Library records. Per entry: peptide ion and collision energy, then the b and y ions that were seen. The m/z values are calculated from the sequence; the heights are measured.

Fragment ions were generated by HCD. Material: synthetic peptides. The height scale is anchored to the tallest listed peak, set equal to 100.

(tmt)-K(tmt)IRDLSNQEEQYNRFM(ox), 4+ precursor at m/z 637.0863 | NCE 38
166.0532:19 y1
286.2093:2 b3(3+)
294.2177:5 b1(2+)
313.1216:10 y2
324.5516:31 b4(3+)
391.2570:5 b6(3+)
428.8103:6 b3(2+)
429.2713:32 b7(3+)
469.2228:10 y3
471.9575:53 b8(3+)
486.3238:31 b4(2+)
514.9717:34 b9(3+)
542.8658:5 b5(2+)
557.9858:15 b10(3+)
583.2657:29 y4
586.3818:14 b6(2+)
600.6721:4 b11(3+)
643.4033:100 b7(2+)
707.4326:41 b8(2+)
746.3290:34 y5
771.9539:32 b9(2+)
836.4752:16 b10(2+)
874.3876:17 y6
900.5045:6 b11(2+)
923.4128:4 y14(2+)
1003.4302:9 y7

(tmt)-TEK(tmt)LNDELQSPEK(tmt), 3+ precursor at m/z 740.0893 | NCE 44
301.6892:8 y3(2+)
331.2179:11 b1
376.2757:56 y1
409.2628:10 b3(2+)
460.2605:20 b2
465.8049:5 b4(2+)
505.3183:20 y2
522.8263:10 b5(2+)
580.3398:100 b6(2+)
602.3711:60 y3
644.8611:41 b7(2+)
689.4031:32 y4
701.4031:9 b8(2+)
765.4324:7 b9(2+)
808.9484:2 b10(2+)
930.5458:7 y6
1044.6454:3 b5
1059.5884:3 y7
1159.6724:9 b6
1288.7148:3 b7
1401.7990:2 b8

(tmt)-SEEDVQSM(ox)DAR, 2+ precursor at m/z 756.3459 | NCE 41
175.1190:22 y1
246.1561:100 y2
317.2022:8 b1
361.1830:5 y3
446.2448:11 b2
575.2874:9 b3
690.3144:70 b4
789.3828:23 b5
822.3774:1 y7
917.4413:14 b6
1004.4734:5 b7

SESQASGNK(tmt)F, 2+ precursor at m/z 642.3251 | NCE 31
166.0863:2 y1
217.0819:26 b2
304.1139:5 b3
426.7425:1 y6(2+)
432.1725:5 b4
490.7718:2 y7(2+)
503.2096:8 b5
523.3442:15 y2
534.2878:2 y8(2+)
559.7856:2 b9(2+)
590.2416:1 b6
637.3871:13 y3
694.4086:45 y4
781.4406:100 y5
852.4777:76 y6
980.5363:6 y7
1067.5682:13 y8

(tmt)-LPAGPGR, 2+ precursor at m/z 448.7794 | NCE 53
175.1190:70 y1
229.1295:27 y5(2+)
232.1404:5 y2
329.1932:17 y3
343.2543:100 b1
386.2146:19 y4
440.3070:11 b2
457.2518:14 y5
511.3441:18 b3
554.3045:30 y6
568.3656:14 b4

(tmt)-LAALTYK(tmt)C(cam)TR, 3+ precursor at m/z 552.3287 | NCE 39
175.1190:79 y1
276.1666:12 y2
343.2543:57 b1
397.2312:7 y4(2+)
414.2914:40 b2
436.1973:12 y3
478.7629:10 y5(2+)
485.3285:86 b3
529.2867:14 y6(2+)
585.8287:17 y7(2+)
598.4125:55 b4
610.3943:57 b7(2+)
621.3473:29 y8(2+)
656.8658:100 y9(2+)
690.4097:26 b8(2+)
699.4603:26 b5
740.9335:36 b9(2+)
793.4552:7 y4
862.5236:5 b6
956.5185:7 y5
1057.5662:12 y6
1170.6503:5 y7
1241.6874:5 y8
1312.7245:5 y9

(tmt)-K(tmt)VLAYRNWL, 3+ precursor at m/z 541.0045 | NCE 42
132.1019:8 y1
294.2177:48 b1(2+)
318.1812:7 y2
343.7519:47 b2(2+)
400.2939:66 b3(2+)
435.8125:100 b4(2+)
517.3442:46 b5(2+)
588.3253:6 y4
595.3947:8 b6(2+)
652.4162:4 b7(2+)
686.4965:6 b2
751.3886:11 y5
799.5806:5 b3
822.4257:34 y6
870.6177:6 b4
935.5098:24 y7
1034.5781:20 y8

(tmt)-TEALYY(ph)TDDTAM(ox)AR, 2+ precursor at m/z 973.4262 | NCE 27
175.1190:36 y1
246.1561:17 y2
331.2179:29 b1
393.1915:8 y3
460.2605:67 b2
464.2286:11 y4
531.2976:61 b3
565.2762:100 y5
644.3817:66 b4
680.3032:55 y6
807.4450:32 b5
896.3778:14 y8
1050.4746:17 b6
1139.4075:13 y9
1266.5493:38 b8
1302.4708:15 y10
1381.5762:47 b9
1415.5549:10 y11
1486.5920:14 y12

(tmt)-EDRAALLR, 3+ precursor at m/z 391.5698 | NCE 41
175.1190:100 y1
272.1843:5 y5(2+)
288.2030:23 y2
315.6741:25 b3(2+)
350.2348:15 y6(2+)
351.1926:13 b4(2+)
359.2128:22 b1
386.7112:24 b5(2+)
401.2871:23 y3
407.7483:10 y7(2+)
443.2532:7 b6(2+)
472.3242:30 y4
474.2397:32 b2
543.3613:29 y5
701.3780:6 b4
772.4151:4 b5

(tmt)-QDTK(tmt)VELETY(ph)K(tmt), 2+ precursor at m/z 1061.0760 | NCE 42
358.2288:39 b1
376.2757:61 y1
473.2557:100 b2
574.3034:19 b3
580.3398:15 b6(2+)
619.3054:17 y2
636.8818:3 b7(2+)
701.4031:13 b8(2+)
720.3531:22 y3
751.9269:5 b9(2+)
774.4280:12 y8(2+)
824.9518:7 y9(2+)
849.3957:4 y4
931.5613:48 b4
962.4797:11 y5
1030.6298:22 b5
1159.6724:28 b6
1272.7563:8 b7
1401.7990:9 b8